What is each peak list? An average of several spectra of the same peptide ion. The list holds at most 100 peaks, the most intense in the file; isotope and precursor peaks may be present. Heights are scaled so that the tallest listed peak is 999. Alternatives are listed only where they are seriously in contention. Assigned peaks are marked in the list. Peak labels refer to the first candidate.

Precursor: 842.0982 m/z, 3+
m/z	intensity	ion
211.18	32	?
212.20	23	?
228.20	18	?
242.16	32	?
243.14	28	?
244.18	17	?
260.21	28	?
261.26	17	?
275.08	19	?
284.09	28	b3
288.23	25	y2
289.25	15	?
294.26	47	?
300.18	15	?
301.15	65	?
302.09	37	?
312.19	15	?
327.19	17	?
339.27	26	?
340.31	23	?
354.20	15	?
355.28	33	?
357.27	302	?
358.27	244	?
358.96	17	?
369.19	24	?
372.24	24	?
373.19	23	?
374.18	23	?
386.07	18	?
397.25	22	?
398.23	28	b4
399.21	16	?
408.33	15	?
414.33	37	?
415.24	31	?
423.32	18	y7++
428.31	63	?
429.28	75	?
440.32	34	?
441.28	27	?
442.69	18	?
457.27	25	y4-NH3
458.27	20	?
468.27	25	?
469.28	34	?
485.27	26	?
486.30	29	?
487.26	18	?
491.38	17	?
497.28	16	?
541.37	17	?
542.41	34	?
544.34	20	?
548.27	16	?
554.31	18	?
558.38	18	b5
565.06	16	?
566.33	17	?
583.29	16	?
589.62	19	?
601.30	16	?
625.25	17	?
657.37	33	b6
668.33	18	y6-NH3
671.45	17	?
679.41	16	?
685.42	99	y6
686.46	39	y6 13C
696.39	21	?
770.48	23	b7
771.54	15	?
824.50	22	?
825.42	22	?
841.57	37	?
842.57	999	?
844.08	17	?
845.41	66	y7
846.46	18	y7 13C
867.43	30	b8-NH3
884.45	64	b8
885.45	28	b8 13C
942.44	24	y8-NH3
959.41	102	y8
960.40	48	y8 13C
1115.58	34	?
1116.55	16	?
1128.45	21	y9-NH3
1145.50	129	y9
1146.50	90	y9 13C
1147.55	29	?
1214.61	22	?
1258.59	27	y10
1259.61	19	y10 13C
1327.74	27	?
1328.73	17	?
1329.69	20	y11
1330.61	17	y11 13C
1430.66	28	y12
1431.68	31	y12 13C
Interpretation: LAVNC[+57.0215]VINPLTAIWNC[+57.0215]PNGELR
Reliability: 0.99
Mods: carbamidomethylation on C5 and carbamidomethylation on C16
Molecular formula: C110H178N32O32S2
Calculated mass: 2523.2726 Da
Explained intensity: 26%
Protein match: 2-dehydropantoate 2-reductase (panE, P0A9J4)
Taxon: Escherichia coli
Residues the ladder does not order: L1-V3, P9-L10, P17-E20, L21-R22

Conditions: Sample species: Escherichia coli. Dissociation method: HCD. Expect fragment mass errors of up to 0.5 m/z.